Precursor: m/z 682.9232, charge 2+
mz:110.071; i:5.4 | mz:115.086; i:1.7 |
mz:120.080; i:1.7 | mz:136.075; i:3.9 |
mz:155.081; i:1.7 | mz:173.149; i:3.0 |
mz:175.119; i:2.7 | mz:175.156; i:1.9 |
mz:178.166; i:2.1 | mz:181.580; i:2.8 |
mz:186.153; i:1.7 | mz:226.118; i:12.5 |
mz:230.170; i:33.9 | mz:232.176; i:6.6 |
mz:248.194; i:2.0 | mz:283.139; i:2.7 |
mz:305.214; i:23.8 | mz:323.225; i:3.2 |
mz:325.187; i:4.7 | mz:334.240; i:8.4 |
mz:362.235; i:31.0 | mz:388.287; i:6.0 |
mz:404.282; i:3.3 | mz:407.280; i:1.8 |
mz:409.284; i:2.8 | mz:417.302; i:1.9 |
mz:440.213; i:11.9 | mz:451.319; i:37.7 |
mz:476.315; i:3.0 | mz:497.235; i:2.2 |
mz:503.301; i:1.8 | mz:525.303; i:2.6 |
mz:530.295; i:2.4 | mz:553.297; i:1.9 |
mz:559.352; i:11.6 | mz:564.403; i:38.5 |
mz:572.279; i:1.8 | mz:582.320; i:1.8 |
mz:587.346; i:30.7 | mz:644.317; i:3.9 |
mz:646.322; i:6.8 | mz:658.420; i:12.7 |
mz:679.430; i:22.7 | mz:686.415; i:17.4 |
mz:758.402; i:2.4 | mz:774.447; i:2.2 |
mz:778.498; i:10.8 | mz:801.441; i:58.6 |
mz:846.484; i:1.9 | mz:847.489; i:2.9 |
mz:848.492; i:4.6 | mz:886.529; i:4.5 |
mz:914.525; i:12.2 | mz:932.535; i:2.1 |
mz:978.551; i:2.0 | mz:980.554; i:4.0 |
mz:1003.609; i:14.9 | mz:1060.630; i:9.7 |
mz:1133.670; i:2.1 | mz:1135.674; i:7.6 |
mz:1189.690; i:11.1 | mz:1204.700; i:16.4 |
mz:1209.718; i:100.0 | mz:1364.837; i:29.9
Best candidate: [TMTpro]-GPQVDIK[TMTpro] [95%]
Mods: a TMTpro tag on the N-terminus and a TMTpro tag on K7 | Formula: C49[13C]14H107N11[15N]4O17 | Theoretical neutral mass: 1363.8320 Da | Error: -0.1 ppm | Cleavages seen: 5 of 6 | Protein: AHNAK nucleoprotein (Ahnak, E9Q616) | Observed mass: 1363.832 Da
Peak identities: 801.441: b5+; 564.403: y2+; 451.319: y1+; 362.235: b1+; 587.346: b3+; 1364.837: parent+; 305.214: cleaved tag; 679.430: y3+; 686.415: b4+; 1003.609: y6+; 658.420: a4+; 226.118: int(PQ); 914.525: b6+; 440.213: int(PQVD); 559.352: a3+; 778.498: y4+; 334.240: a1+; 325.187: int(PQV); 886.529: a6+; 553.297: int(PQVDI)

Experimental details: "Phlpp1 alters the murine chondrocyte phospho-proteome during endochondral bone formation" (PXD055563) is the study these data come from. The sample material stems from Mus musculus. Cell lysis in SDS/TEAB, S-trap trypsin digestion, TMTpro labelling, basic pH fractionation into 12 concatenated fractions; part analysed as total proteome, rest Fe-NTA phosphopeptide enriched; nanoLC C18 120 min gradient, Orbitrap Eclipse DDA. Conditions of this sample: material: chondrocytes; extract: total protein (unenriched); fraction: 05. The peptides result from digestion with trypsin.